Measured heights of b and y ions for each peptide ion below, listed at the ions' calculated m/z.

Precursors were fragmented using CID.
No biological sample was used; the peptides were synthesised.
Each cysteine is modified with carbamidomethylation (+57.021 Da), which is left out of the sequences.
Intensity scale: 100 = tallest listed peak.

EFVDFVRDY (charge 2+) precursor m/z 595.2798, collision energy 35
- 182.081,4 [y1]
- 277.118,10 [b2]
- 297.108,16 [y2]
- 350.177,1 [y5^2]
- 376.187,5 [b3]
- 407.690,3 [y6^2]
- 453.209,100 [y3]
- 457.224,16 [y7^2]
- 491.214,5 [b4]
- 504.743,9 [b8^2]
- 530.759,1 [y8^2]
- 552.278,68 [y4]
- 638.282,7 [b5]
- 699.346,44 [y5]
- 737.350,11 [b6]
- 814.373,78 [y6]
- 893.452,11 [b7]
- 913.441,31 [y7]
- 1008.479,10 [b8]

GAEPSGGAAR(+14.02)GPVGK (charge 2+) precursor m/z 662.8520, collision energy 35
- 204.134,1 [y2]
- 400.255,1 [y4]
- 442.193,3 [b5]
- 457.277,4 [y5]
- 485.775,2 [y11^2]
- 499.215,1 [b6]
- 534.301,100 [y12^2]
- 561.289,1 [b13^2]
- 589.799,14 [b14^2]
- 598.823,8 [y13^2]
- 627.394,3 [y6]
- 634.341,2 [y14^2]
- 698.310,5 [b9]
- 769.468,2 [y8]
- 826.489,4 [y9]
- 868.427,3 [b10]
- 883.511,6 [y10]
- 925.449,1 [b11]
- 970.543,3 [y11]
- 1067.596,12 [y12]
- 1121.570,6 [b13]
- 1178.591,2 [b14]
- 1196.638,2 [y13]

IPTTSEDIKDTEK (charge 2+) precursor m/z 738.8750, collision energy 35
- 276.155,1 [y2]
- 312.192,2 [b3]
- 377.203,11 [y3]
- 492.230,8 [y4]
- 532.759,2 [y9^2]
- 583.283,4 [y10^2]
- 601.301,2 [b11^2]
- 620.325,6 [y5]
- 629.314,4 [b6]
- 633.807,11 [y11^2]
- 665.822,5 [b12^2]
- 682.333,100 [y12^2]
- 733.409,4 [y6]
- 744.341,2 [b7]
- 848.436,6 [y7]
- 857.425,2 [b8]
- 977.479,6 [y8]
- 985.520,3 [b9]
- 1064.511,11 [y9]
- 1100.547,9 [b10]
- 1165.558,9 [y10]
- 1201.595,2 [b11]
- 1266.606,14 [y11]
- 1330.637,4 [b12]
- 1363.659,2 [y12]

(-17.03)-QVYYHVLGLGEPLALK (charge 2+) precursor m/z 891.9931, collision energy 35
- 260.197,2 [y2]
- 331.234,6 [y3]
- 374.171,2 [b3]
- 537.234,2 [b4]
- 541.371,44 [y5]
- 621.811,2 [b11^2]
- 623.880,19 [y12^2]
- 670.413,8 [y6]
- 674.293,65 [b5]
- 705.411,8 [y13^2]
- 727.435,49 [y7]
- 762.398,2 [b14^2]
- 773.362,100 [b6]
- 786.943,7 [y14^2]
- 840.519,14 [y8]
- 897.540,17 [y9]
- 943.467,22 [b8]
- 1010.624,84 [y10]
- 1056.551,31 [b9]
- 1109.693,34 [y11]
- 1113.573,7 [b10]
- 1242.615,44 [b11]
- 1246.752,11 [y12]
- 1452.752,5 [b13]
- 1523.789,10 [b14]
- 1636.873,8 [b15]

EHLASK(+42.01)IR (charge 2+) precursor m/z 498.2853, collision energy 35
- 175.119,20 [y1]
- 226.119,5 [b4^2]
- 267.109,42 [b2]
- 269.635,4 [b5^2]
- 288.203,18 [y2]
- 365.235,4 [y6^2]
- 380.193,48 [b3]
- 411.229,7 [b7^2]
- 433.764,68 [y7^2]
- 451.230,35 [b4]
- 458.309,26 [y3]
- 538.262,4 [b5]
- 545.341,65 [y4]
- 616.378,100 [y5]
- 708.367,5 [b6]
- 729.462,74 [y6]
- 821.452,14 [b7]
- 866.521,39 [y7]

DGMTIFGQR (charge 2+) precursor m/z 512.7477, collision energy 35
- 175.119,4 [y1]
- 303.178,5 [y2]
- 304.096,16 [b3]
- 360.199,36 [y3]
- 361.203,5 [y6^2]
- 405.144,25 [b4]
- 426.723,13 [y7^2]
- 455.234,3 [y8^2]
- 507.267,100 [y4]
- 518.228,1 [b5]
- 620.352,36 [y5]
- 665.296,22 [b6]
- 721.399,55 [y6]
- 722.318,15 [b7]
- 850.376,6 [b8]
- 852.440,1 [y7]